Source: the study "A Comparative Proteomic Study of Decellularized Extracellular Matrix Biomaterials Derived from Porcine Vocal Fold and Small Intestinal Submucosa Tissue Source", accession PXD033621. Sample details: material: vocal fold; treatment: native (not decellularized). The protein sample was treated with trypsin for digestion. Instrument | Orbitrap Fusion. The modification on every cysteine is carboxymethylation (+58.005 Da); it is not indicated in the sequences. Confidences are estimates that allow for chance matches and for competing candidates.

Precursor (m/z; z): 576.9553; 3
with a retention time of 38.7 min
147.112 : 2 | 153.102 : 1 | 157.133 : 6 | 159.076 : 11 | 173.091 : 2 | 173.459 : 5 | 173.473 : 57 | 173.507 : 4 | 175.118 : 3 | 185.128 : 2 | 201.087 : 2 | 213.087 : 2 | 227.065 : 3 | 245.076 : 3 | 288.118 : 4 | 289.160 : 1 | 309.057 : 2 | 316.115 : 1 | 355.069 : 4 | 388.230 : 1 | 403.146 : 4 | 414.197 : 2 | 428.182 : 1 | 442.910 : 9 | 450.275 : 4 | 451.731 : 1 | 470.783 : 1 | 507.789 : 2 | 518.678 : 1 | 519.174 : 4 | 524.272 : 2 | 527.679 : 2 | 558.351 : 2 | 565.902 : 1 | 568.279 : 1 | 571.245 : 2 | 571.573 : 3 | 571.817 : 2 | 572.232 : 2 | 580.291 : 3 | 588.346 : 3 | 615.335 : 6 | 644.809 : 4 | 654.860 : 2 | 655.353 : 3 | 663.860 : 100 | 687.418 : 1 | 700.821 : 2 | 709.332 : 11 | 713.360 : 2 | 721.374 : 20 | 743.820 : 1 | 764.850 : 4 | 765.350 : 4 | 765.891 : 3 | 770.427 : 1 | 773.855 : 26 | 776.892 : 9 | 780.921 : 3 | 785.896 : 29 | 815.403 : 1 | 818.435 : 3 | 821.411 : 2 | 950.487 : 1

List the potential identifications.
1. SAEDPSQDIVERNIR	99%

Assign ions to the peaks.
159.076 (b2) | 173.091 (internal-AE-CO) | 175.118 (y1) | 201.087 (internal-AE) | 213.087 (internal-DP) | 227.065 (internal-ED-H2O) | 245.076 (internal-ED) | 288.118 (b3) | 316.115 (internal-AED) | 403.146 (b4) | 450.275 (y7^2) | 507.789 (y8^2) | 558.351 (y4) | 571.817 (y9^2) | 615.335 (y10^2) | 654.860 (y11-H2O^2) | 655.353 (y11-NH3^2) | 663.860 (y11^2) | 721.374 (y12^2) | 776.892 (y13-H2O^2) | 785.896 (y13^2) | 821.411 (y14^2)

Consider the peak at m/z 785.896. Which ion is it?
The identity of the m/z 785.896 peak is y13^2: the last 13 residues (EDPSQDIVERNIR), charge 2+.

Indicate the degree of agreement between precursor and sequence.
Expected m/z 576.9552; deviation +0.1 ppm.